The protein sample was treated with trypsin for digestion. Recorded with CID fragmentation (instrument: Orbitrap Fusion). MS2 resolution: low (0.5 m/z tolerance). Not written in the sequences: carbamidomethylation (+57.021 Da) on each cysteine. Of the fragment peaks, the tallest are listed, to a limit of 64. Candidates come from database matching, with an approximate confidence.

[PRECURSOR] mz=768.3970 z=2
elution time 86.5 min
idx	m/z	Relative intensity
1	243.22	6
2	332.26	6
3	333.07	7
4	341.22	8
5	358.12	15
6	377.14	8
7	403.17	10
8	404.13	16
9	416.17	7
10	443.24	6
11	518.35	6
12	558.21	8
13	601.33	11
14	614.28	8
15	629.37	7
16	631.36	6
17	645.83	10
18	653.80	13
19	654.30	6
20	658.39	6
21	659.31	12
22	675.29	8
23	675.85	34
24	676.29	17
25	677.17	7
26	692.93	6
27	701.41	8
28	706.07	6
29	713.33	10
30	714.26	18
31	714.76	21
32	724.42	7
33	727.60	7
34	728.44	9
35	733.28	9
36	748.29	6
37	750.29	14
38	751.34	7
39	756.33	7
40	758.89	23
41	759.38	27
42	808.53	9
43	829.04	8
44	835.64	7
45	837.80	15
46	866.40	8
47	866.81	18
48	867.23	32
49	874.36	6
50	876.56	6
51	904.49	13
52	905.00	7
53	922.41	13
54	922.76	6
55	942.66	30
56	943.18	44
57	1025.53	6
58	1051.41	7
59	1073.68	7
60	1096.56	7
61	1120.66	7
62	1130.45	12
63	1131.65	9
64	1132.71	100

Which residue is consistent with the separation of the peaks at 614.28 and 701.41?
The distance between the peaks is 87.13, which fits the residue mass of serine (S), 87.03.

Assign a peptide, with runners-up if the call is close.
AFGQPLSSFGQIQR - 0.99

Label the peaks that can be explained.
b4 404.13, y3 416.17, y9²⁺ 518.35, y5 601.33, b6 614.28, y12²⁺ 659.31, b7 701.41, y6 748.29, precursor-H2O²⁺ 759.38, y8-H2O 904.49, y8 922.41, b11 1120.66, y10 1132.71

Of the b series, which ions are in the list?
b4, b6, b7 and b11.

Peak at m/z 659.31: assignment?
m/z 659.31 is labelled y12²⁺, which refers to the last 12 residues (GQPLSSFGQIQR), charge 2+.

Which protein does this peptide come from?
Isovaleryl-CoA dehydrogenase (AB1Y20_014616, A0AB34IB45), residues 316 to 329.

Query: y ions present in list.
y3, y5, y6, y8, y9, y10 and y12.